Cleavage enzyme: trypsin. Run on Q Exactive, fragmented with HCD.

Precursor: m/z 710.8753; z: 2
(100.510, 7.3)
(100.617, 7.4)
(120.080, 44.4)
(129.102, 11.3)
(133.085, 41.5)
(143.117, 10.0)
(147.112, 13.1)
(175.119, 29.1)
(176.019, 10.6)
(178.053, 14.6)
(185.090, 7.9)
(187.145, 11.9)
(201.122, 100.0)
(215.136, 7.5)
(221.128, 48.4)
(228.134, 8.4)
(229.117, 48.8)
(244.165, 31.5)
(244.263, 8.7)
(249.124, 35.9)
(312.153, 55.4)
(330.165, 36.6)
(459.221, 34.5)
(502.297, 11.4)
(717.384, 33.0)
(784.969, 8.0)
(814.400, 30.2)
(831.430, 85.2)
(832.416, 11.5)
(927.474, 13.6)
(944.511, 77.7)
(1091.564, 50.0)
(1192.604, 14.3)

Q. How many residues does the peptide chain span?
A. Residue count: 12.

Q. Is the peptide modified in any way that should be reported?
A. The answer is no.

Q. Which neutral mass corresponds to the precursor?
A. 1419.736 Da [(m/z − 1.00728) × 2].

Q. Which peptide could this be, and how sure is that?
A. DITFLNSQDLVR
Probability correct: 0.99

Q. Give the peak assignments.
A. 201.122: a2, 831.430: y7, 944.511: y8, 312.153: b3-H2O, 229.117: b2, 221.128: TF-CO internal, 120.080: immonium F, 330.165: b3, 249.124: TF internal, 459.221: b4-H2O, 717.384: y6, 814.400: y7-NH3, 175.119: y1, 187.145: IT-CO internal, 502.297: y4, 228.134: LN internal, 215.136: IT internal

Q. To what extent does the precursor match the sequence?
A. Expected m/z 710.8752; deviation +0.2 ppm.

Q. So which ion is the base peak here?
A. The ion observed at m/z 201.122 is a2. It represents the first 2 residues (DI), charge 1+, minus CO.